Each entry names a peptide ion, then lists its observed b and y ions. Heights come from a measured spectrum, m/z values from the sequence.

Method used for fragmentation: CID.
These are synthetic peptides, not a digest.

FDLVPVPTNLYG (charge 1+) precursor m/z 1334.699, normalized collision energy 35
572.308 40 b5
664.330 579 y6
671.376 20 b6
763.398 10 y7
768.429 30 b7
860.451 999 y8
869.477 20 b8
959.520 50 y9
983.520 50 b9
1072.604 50 y10
1096.604 170 b10
1187.631 10 y11
1259.667 300 b11

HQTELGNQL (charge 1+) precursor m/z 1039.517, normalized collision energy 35
367.172 20 b3
374.203 20 y3
431.225 30 y4
496.215 180 b4
544.309 130 y5
609.299 440 b5
666.321 150 b6
673.352 60 y6
774.399 290 y7
780.363 450 b7
902.458 190 y8
908.422 999 b8

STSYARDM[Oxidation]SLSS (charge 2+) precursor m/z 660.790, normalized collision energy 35
193.082 70 y2
306.166 20 y3
391.177 20 b7(2+)
393.198 70 y4
439.182 30 b4
464.695 20 b8(2+)
508.211 50 b9(2+)
510.219 40 b5
523.235 60 y9(2+)
540.233 60 y5
564.753 529 b10(2+)
566.751 200 y10(2+)
608.269 999 b11(2+)
617.274 30 y11(2+)
666.321 70 b6
781.348 70 b7
811.361 160 y7
882.399 220 y8
928.383 220 b8
1015.415 160 b9
1045.462 100 y9
1128.499 809 b10
1132.494 110 y10

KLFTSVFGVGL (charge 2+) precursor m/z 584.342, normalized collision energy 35
189.123 270 y2
242.186 20 b2
288.192 40 y3
345.213 80 y4
389.255 70 b3
490.302 320 b4
492.282 300 y5
518.795 120 b10(2+)
577.334 40 b5
591.350 20 y6
676.403 280 b6
678.382 50 y7
779.430 70 y8
823.471 190 b7
880.493 100 b8
926.498 40 y9
979.561 999 b9
1036.583 80 b10

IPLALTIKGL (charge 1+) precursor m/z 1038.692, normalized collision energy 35
317.218 35 y3
324.228 18 b3
395.265 421 b4
430.302 35 y4
508.349 245 b5
531.350 105 y5
609.397 771 b6
644.434 70 y6
715.471 140 y7
722.481 859 b7
828.555 53 y8
850.576 999 b8
907.598 911 b9
925.608 123 y9

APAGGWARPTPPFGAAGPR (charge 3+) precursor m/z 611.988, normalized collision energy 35
240.134 24 b3
297.156 24 b4
354.177 12 b5
384.201 35 b8(2+)
386.709 24 y8(2+)
400.230 24 y4
435.235 259 y9(2+)
471.267 12 y5
483.251 71 b10(2+)
528.289 59 y6
531.778 24 b11(2+)
534.285 24 y11(2+)
540.257 35 b6
580.304 12 b12(2+)
647.854 188 y13(2+)
653.838 24 b13(2+)
675.357 35 y7
682.349 24 b14(2+)
740.894 117 y14(2+)
753.386 24 b16(2+)
767.395 24 b8
769.405 188 y15(2+)
772.410 94 y8
797.916 599 y16(2+)
833.434 999 y17(2+)
869.463 59 y9
881.960 71 y18(2+)
965.495 82 b10
1067.563 24 y11

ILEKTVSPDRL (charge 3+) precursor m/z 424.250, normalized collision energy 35
227.175 180 b2
250.645 190 y4(2+)
288.203 10 y2
294.161 130 y5(2+)
342.718 30 b6(2+)
356.218 10 b3
386.234 90 b7(2+)
403.230 30 y3
458.267 50 y8(2+)
500.283 310 y4
522.788 999 y9(2+)
570.325 40 b10(2+)
579.330 450 y10(2+)
587.315 110 y5
684.429 40 b6
686.383 10 y6
771.461 40 b7
787.431 20 y7

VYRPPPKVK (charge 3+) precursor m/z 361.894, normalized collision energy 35
147.113 10 y1
236.168 20 y4(2+)
246.181 20 y2
258.650 40 b4(2+)
263.139 40 b2
307.176 50 b5(2+)
333.221 40 y6(2+)
355.703 300 b6(2+)
374.276 20 y3
411.271 350 y7(2+)
419.240 70 b3
469.285 20 b8(2+)
471.329 170 y4
492.803 999 y8(2+)
516.293 40 b4
568.382 10 y5
665.434 20 y6

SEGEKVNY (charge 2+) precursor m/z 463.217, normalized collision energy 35
182.081 190 y1
217.082 410 b2
274.103 20 b3
296.124 80 y2
355.179 10 y6(2+)
372.680 100 b7(2+)
395.193 20 y3
403.146 70 b4
419.701 20 y7(2+)
523.287 80 y4
531.241 30 b5
630.309 100 b6
652.330 30 y5
709.352 999 y6
744.352 320 b7

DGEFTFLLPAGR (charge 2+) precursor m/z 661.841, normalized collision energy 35
302.098 30 b3
400.230 999 y4
449.167 80 b4
511.295 30 y9(2+)
513.314 410 y5
550.214 100 b5
575.816 40 y10(2+)
604.327 40 y11(2+)
626.398 340 y6
697.283 120 b6
773.467 250 y7
810.367 270 b7
874.515 160 y8
923.451 729 b8
1021.583 70 y9

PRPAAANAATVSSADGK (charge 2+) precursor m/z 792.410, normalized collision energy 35
254.161 250 b2
319.161 140 y3
375.206 50 b8(2+)
382.693 20 y8(2+)
390.198 50 y4
410.725 20 b9(2+)
418.211 40 y9(2+)
422.251 40 b4
461.249 70 b10(2+)
477.230 220 y5
493.288 90 b5
510.751 60 y11(2+)
546.270 100 y12(2+)
554.299 90 b12(2+)
564.262 619 y6
581.789 50 y13(2+)
597.815 60 b13(2+)
617.307 10 y14(2+)
633.333 80 b14(2+)
663.331 330 y7
665.833 70 y15(2+)
678.368 160 b7
690.847 749 b15(2+)
719.358 180 b16(2+)
743.884 150 y16(2+)
749.405 280 b8
764.378 390 y8
820.442 330 b9
835.416 150 y9
906.453 110 y10
921.490 200 b10
1020.559 999 b11
1091.533 170 y12
1107.591 200 b12
1162.570 60 y13
1194.623 130 b13
1265.660 400 b14
1330.660 749 y15
1380.687 939 b15
1437.708 140 b16
1486.761 10 y16

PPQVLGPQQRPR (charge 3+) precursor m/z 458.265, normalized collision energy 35
195.113 25 b2
272.172 25 y2
323.171 25 b3
391.225 38 y6(2+)
419.736 253 y7(2+)
422.240 51 b4
476.278 164 y8(2+)
525.812 493 y9(2+)
535.324 38 b5
551.312 25 b10(2+)
589.841 253 y10(2+)
592.345 38 b6
638.368 999 y11(2+)

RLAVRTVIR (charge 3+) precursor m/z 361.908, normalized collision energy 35
175.119 699 y1
270.192 100 b2
288.203 400 y2
298.703 733 b5(2+)
322.714 33 y5(2+)
341.230 633 b3
349.227 166 b6(2+)
372.248 33 y6(2+)
387.271 366 y3
398.761 633 b7(2+)
407.767 566 y7(2+)
440.298 300 b4
455.303 733 b8(2+)
464.309 999 y8(2+)
488.319 766 y4